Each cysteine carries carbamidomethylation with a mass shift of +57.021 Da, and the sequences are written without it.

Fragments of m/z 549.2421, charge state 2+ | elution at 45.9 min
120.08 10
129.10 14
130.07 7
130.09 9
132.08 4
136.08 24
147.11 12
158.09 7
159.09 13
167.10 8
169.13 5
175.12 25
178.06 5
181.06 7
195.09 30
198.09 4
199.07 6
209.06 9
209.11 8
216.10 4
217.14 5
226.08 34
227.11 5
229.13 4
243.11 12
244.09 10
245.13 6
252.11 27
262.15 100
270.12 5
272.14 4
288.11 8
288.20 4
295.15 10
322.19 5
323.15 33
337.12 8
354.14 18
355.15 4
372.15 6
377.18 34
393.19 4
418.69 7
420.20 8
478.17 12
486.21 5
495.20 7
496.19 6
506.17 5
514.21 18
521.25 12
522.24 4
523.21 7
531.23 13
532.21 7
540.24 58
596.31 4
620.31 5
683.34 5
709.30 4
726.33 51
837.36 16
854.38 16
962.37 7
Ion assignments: {"262.15": "y2", "540.24": "y4", "726.33": "y5", "226.08": "b2-H2O", "377.18": "y3", "175.12": "y1", "136.08": "imm Y", "354.14": "b3-H2O", "854.38": "y6", "837.36": "y6-NH3", "159.09": "imm W", "243.11": "int(NQ)", "244.09": "b2", "158.09": "y1-NH3", "418.69": "y6-H2O++", "245.13": "y2-NH3", "372.15": "b3", "355.15": "y5-NH3++", "709.30": "y5-NH3", "216.10": "a2"}
Best match: ENQWYDSR (prob. 0.90)
PTMs: none
Elemental formula: C47H64N14O17
Backbone bonds with an ion: 6 of 7
Protein match: Clathrin heavy chain (100233163, B7XFU6)
Taxon: Bombyx mori
Precursor neutral mass: 1096.470 Da
Order not shown by the fragments: E1-N2

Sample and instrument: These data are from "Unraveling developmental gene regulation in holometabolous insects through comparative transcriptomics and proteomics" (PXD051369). The specimen is from Bombyx mori. Sample conditions: material: whole animal; time: egg, freshly laid (white); stage: egg. Proteolysis was carried out with trypsin. The instrument in this experiment was Orbitrap Exploris 480; ions were fragmented by HCD.